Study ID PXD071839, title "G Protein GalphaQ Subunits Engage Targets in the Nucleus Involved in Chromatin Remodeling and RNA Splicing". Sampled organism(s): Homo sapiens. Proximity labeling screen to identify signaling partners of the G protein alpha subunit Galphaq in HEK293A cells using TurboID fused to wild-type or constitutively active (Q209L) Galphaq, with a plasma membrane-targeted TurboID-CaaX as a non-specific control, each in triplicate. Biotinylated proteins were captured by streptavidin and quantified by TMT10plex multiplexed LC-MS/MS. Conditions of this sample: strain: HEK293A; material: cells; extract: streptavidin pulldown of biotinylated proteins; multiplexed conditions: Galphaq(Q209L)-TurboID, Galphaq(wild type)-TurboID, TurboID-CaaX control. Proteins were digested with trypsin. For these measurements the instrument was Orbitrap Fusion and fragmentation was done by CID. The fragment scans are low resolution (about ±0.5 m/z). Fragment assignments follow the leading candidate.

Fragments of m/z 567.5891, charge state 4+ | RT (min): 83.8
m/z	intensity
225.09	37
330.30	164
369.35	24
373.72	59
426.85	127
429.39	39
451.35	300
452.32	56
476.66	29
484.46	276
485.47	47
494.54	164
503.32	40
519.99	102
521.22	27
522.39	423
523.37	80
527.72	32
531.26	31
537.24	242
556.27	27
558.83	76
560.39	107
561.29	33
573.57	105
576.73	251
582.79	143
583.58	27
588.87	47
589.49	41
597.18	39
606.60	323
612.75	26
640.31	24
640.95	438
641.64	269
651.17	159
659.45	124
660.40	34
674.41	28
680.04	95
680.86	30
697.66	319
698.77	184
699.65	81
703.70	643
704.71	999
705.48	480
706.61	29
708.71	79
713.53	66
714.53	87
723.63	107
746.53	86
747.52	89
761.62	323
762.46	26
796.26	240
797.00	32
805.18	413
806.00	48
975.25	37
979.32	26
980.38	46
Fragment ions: 451.35 (y1); 522.39 (y2); 659.45 (y3); 746.53 (y4); 494.54 (y6(2+)); 558.83 (y7(2+)); 651.17 (y9(2+)); 708.71 (y10(2+)); 369.35 (b1(2+)); 426.85 (b2(2+)); 484.46 (b3(2+)); 519.99 (b4(2+)); 640.95 (b6(2+)); 697.66 (b7(2+)); 761.62 (b8(2+)); 805.18 (b9(2+)); 582.79 (b10(3+)); 796.26 (b9-H2O(2+)); 330.30 (y3(2+) or y6(3+)); 576.73 (b5(2+) or b10-H2O(3+)); 606.60 (b11(3+) or y8-H2O(2+)); 452.32 (y1+i); 523.37 (y2+i); 660.40 (y3+i)
Candidates, best first:
1) [+304.2071]-K[+304.2071]DDALELQSHAK[+304.2071] - 99%
Mods: a TMTpro tag on the N-terminus, a TMTpro tag on K1 and a TMTpro tag on K12
Chemical formula: C81[13C]21H170N20[15N]6O30
Mass error: +7.5 ppm
Matched intensity: 51%
Bonds covered: 11 of 11
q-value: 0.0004
Taxon: Homo sapiens
Neutral mass: 2266.327 Da
Residues whose order the peaks leave open: none